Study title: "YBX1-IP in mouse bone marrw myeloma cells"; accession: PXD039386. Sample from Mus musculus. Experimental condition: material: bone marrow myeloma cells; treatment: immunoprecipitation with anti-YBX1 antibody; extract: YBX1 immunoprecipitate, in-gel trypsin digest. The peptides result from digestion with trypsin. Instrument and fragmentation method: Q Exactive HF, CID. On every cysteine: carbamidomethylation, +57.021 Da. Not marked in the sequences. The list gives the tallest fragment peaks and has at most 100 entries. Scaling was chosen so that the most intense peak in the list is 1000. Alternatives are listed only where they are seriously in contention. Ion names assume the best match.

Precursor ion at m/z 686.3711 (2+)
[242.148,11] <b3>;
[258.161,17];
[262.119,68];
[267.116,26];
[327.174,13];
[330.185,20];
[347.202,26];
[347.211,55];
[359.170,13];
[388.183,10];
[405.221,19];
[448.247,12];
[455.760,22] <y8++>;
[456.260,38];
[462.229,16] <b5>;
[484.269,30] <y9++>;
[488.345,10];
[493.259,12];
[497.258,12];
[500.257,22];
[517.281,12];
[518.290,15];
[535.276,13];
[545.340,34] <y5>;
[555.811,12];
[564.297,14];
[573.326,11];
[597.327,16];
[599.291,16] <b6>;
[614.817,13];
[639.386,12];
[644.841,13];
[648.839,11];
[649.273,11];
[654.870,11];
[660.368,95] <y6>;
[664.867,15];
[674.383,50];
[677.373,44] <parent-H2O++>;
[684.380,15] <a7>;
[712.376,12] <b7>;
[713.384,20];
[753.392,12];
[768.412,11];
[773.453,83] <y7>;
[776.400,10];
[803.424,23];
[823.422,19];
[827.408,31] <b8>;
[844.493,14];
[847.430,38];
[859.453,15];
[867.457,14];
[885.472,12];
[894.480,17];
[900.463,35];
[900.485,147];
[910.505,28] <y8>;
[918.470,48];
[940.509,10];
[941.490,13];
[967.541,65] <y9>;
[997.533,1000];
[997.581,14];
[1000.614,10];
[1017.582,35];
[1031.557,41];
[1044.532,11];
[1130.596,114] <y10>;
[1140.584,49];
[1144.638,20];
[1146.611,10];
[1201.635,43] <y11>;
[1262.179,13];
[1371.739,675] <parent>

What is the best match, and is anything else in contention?
* GLAYGHIDTVVAR, very strong, 99%

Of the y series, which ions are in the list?
y5, y6, y7, y8, y9, y10 and y11.